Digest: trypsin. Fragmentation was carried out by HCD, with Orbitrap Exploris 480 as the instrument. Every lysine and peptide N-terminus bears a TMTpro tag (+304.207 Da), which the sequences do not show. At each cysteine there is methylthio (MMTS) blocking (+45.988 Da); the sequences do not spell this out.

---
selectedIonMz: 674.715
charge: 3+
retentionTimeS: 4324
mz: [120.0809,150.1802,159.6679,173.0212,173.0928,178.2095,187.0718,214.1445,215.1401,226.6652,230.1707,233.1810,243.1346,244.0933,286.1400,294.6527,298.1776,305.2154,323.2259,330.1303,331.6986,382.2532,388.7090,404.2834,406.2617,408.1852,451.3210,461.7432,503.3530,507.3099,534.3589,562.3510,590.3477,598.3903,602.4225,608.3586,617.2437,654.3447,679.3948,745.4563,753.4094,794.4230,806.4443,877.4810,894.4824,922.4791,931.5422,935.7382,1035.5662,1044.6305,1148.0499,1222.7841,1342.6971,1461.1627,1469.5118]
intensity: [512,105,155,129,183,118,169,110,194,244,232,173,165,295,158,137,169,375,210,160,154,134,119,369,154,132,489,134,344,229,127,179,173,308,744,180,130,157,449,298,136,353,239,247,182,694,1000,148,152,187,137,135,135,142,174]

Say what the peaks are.
451.3210 [y1 +K]; 598.3903 [y2 +F]; 745.4563 [y3 +F]; 406.2617 [b1 +T]; 507.3099 [b2 +T]; 608.3586 [b3 +T]; 679.3948 [b4 +A]; 794.4230 [b5 +D]; 922.4791 [b6 +Q]; 1035.5662 [b7 +L]; 590.3477 [b3-H2O]; 894.4824 [a6]; 120.0809 [imm. F]; 305.2154 [cleaved tag]

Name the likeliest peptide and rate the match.
TTTADQLLEFFK [0.99]

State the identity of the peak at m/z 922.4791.
The peak at m/z 922.4791 is assigned to b6, which represents the first 6 residues (TTTADQ), charge 1+.

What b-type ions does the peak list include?
b1, b2, b3, b4, b5, b6 and b7.